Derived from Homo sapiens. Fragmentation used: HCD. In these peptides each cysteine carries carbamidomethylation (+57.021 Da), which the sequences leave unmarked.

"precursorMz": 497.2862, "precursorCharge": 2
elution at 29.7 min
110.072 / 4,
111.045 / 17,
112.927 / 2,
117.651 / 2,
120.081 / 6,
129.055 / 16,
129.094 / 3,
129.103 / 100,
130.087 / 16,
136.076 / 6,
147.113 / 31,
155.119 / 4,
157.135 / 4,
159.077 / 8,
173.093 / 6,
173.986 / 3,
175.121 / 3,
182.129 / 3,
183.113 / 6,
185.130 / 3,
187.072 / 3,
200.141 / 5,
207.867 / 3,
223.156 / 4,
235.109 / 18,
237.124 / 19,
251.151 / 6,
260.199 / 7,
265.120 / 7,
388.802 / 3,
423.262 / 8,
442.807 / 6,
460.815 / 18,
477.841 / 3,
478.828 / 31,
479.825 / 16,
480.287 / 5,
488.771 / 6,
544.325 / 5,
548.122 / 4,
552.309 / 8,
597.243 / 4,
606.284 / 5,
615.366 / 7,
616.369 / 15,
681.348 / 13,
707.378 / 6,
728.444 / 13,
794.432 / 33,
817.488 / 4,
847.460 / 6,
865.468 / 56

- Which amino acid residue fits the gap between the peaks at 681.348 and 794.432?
  That is a gap of 113.084, so it matches leucine or isoleucine (L/I) (residue mass 113.084).

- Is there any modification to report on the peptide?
  No, nothing to report.

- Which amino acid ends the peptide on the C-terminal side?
  Lysine, K.

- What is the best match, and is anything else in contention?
  KAIEEYLK 0.99

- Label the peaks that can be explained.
  147.113 y1 | 260.199 y2 | 423.262 y3 | 552.309 y4 | 681.348 y5 | 794.432 y6 | 865.468 y7 | 200.141 b2 | 847.460 b7 | 129.103 y1-H2O | 130.087 y1-NH3 | 182.129 b2-H2O | 183.113 b2-NH3 | 488.771 precursor-NH3 2+ | 136.076 immonium Y